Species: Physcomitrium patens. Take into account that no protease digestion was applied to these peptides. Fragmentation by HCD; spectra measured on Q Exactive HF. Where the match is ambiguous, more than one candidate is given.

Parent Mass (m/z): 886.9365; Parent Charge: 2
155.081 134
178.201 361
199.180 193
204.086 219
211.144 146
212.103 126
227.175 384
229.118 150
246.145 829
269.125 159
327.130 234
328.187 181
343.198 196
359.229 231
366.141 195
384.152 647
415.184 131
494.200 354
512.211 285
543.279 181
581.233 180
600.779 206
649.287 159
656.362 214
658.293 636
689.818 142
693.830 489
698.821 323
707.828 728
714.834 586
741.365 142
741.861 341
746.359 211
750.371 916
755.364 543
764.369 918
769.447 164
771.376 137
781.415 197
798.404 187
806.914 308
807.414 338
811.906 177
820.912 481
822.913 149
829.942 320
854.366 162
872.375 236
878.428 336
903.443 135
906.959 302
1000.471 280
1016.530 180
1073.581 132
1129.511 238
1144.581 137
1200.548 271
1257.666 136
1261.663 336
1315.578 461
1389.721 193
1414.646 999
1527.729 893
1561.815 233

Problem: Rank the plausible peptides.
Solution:
1. GPGGDGASTTAKEADVLLN (confidence 99%)

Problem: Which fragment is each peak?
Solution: y2 = 246.145, y3 = 359.229, y10 = 1073.581, y12 = 1261.663, y14 = 1389.721, b2 = 155.081, b3 = 212.103, b4 = 269.125, b5 = 384.152, b7 = 512.211, b11 = 872.375, b12 = 1000.471, b13 = 1129.511, b14 = 1200.548, b14(2+) = 600.779, b15 = 1315.578, b15(2+) = 658.293, b16 = 1414.646, b16(2+) = 707.828, b17 = 1527.729, b17(2+) = 764.369, b18(2+) = 820.912, y2-17 = 229.118, b5-18 = 366.141, b7-18 = 494.200, b8-18 = 581.233, b11-18 = 854.366, b15-18(2+) = 649.287, b16-18(2+) = 698.821, b17-18(2+) = 755.364, b18-18(2+) = 811.906, precursor-17(2+) = 878.428, internal LL-28 = 199.180, internal LL = 227.175, internal PGGD = 327.130, internal DVL = 328.187, internal EADV = 415.184

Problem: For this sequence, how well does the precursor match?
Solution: The theoretical m/z is 886.9367, which gives an error of -0.2 ppm.

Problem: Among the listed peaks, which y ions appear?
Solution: y2, y3, y10, y12 and y14.

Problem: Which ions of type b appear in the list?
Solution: b2, b3, b4, b5, b7, b11, b12, b13, b14, b15, b16, b17 and b18.

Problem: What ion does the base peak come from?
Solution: The annotation at m/z 1414.646 is b16, which stands for the first 16 residues (GPGGDGASTTAKEADV), charge 1+.